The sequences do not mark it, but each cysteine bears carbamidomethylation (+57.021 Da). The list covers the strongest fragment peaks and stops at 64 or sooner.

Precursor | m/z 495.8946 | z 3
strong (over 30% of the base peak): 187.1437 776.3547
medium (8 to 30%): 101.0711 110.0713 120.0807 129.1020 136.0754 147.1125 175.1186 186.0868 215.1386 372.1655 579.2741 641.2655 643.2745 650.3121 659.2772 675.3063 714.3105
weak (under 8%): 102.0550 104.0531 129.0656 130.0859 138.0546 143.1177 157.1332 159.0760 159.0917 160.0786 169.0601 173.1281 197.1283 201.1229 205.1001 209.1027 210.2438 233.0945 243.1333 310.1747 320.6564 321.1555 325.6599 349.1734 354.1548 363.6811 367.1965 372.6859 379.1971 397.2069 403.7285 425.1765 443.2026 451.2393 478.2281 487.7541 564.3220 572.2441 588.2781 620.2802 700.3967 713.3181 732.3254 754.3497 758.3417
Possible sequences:
  AYHAESIAM(+15.99)EGYK 85%
  AYHAESISMEGYK 10%
The evidence is split between these peptides.
Mods: oxidation on M9; Elemental formula: C65H96N16O22S; Precursor error: +0.9 ppm; Share of listed intensity explained: 36%; Bond coverage: 9 of 12; Source protein: Cysteine and glycine-rich protein 1-like (LOC116306377, A0A6P8IYN5); Residues: 23-35; Observed mass: 1484.662 Da; Residues whose order the peaks leave open: A1-H3, M9-E10
Ions assigned for the leading candidate: 102.0550 = immonium E, 104.0531 = immonium M, 110.0713 = immonium H, 129.1020 = y1-H2O+, 130.0859 = y1-NH3+, 136.0754 = immonium Y, 147.1125 = y1+, 310.1747 = y2+, 354.1548 = b3-H2O+, 367.1965 = y3+, 372.1655 = b3+, 425.1765 = HAES internal, 443.2026 = b4+, 478.2281 = y4-H2O+, 572.2441 = b5+, 579.2741 = y5-CH4SO+, 641.2655 = b6-H2O+, 643.2745 = y5+, 650.3121 = y6-CH4SO+, 659.2772 = b6+, 714.3105 = y6+, 754.3497 = b7-H2O+

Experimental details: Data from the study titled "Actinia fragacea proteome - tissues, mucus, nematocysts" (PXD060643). The biological source of the sample is Actinia fragacea. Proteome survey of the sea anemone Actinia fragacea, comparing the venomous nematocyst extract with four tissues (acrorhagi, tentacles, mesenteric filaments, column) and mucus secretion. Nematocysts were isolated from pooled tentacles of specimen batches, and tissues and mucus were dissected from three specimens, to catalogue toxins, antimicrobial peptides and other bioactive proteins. Recorded for this sample: material: nematocysts; extract: SDT buffer protein extract, trypsin digest. Protein digestion was performed with trypsin. Data acquired on Q Exactive HF.